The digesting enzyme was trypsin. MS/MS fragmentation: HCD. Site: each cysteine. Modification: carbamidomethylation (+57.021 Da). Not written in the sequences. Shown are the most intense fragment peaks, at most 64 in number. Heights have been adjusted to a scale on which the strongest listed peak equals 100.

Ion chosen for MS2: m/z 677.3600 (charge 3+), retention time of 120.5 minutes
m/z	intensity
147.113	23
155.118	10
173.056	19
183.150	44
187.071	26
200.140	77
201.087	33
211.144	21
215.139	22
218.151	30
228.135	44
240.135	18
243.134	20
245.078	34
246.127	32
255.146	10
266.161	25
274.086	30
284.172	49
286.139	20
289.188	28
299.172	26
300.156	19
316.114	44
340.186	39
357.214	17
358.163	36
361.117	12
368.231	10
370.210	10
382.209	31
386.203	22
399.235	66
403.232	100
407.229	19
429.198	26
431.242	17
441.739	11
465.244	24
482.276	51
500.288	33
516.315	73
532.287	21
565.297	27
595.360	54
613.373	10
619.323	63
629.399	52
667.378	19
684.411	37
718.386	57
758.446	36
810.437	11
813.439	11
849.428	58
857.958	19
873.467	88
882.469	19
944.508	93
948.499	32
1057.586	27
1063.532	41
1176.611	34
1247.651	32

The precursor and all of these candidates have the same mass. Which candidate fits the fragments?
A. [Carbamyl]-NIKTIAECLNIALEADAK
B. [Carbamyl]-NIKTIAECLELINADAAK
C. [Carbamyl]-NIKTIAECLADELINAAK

Candidate C. b and y ions that find a matching peak: 10 for A, 11 for B and 16 for C.

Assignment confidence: 98%
Ions assigned: 147.11 = y1 | 218.15 = y2 | 289.19 = y3 | 403.23 = y4 | 516.32 = y5 | 629.40 = y6 | 758.45 = y7 | 873.47 = y8 | 944.51 = y9 | 1057.59 = y10 | 399.24 = b3 | 500.29 = b4 | 613.37 = b5 | 684.41 = b6 | 813.44 = b7 | 407.23 = b7 2+ | 200.14 = y2-H2O | 386.20 = y4-NH3 | 382.21 = b3-NH3 | 482.28 = b4-H2O | 595.36 = b5-H2O | 667.38 = b6-NH3 | 187.07 = internal AD | 201.09 = internal AE | 215.14 = internal TI | 228.14 = internal IN | 243.13 = internal EL | 245.08 = internal DE | 299.17 = internal INA | 300.16 = internal LAD | 316.11 = internal ADE | 358.16 = internal DEL | 361.12 = internal AEC | 370.21 = internal INAA | 429.20 = internal LADE